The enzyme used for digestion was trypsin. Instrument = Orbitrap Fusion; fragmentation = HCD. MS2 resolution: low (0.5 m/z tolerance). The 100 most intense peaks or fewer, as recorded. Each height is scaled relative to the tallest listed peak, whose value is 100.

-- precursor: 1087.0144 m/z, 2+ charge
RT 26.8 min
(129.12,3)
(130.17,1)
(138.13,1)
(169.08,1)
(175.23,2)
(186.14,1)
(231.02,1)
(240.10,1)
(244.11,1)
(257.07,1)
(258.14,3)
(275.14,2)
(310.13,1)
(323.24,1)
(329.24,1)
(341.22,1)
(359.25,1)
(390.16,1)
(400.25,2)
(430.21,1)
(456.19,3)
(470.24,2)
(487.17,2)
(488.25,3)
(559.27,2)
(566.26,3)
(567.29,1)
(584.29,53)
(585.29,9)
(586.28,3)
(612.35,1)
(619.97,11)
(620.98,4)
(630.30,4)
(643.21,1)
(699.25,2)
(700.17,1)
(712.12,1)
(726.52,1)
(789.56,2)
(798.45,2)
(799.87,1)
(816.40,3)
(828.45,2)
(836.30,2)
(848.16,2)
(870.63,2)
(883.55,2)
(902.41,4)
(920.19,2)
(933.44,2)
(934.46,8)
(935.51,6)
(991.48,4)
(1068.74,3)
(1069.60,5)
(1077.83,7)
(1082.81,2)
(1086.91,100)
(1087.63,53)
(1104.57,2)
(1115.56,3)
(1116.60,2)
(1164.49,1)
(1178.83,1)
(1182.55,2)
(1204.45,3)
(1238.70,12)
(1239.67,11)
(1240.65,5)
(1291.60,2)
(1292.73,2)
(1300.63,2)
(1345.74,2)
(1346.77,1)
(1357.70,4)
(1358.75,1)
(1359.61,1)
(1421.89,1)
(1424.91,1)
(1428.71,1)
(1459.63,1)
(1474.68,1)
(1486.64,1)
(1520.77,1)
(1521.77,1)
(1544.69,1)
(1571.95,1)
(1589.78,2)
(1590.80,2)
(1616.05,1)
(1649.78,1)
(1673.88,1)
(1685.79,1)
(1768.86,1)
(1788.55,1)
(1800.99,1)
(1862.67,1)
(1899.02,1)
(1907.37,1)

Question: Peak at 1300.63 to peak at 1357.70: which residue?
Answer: With a residue mass of 57.02, glycine (G) matches the gap of 57.07.

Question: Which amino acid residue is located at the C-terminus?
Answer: Lysine (K).

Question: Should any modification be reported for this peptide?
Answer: No, none to report.

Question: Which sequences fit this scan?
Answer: TEKEAAGEGPVLYEDPPDQK, 99%

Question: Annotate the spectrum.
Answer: y1-H2O at 129.12, y2-NH3 at 258.14, y2 at 275.14, b3-H2O at 341.22, b3 at 359.25, y4 at 487.17, b4 at 488.25, b5 at 559.27, y5-H2O at 566.26, y5 at 584.29, y5 13C at 585.29, b6-H2O at 612.35, b6 at 630.30, y6 at 699.25, y6 13C at 700.17, b8-H2O at 798.45, b8 at 816.40, y7 at 828.45, y8 at 991.48, b11 at 1069.60, p-H2O 2+ at 1077.83, y9 at 1104.57, b12 at 1182.55, y11 at 1300.63, b13 at 1345.74, b13 13C at 1346.77, y12 at 1357.70, y12 13C at 1358.75, b14 at 1474.68, b15 at 1589.78, b15 13C at 1590.80

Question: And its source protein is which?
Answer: DNA repair nuclease/redox regulator APEX1 (Apex1, P28352), residues 32 to 51.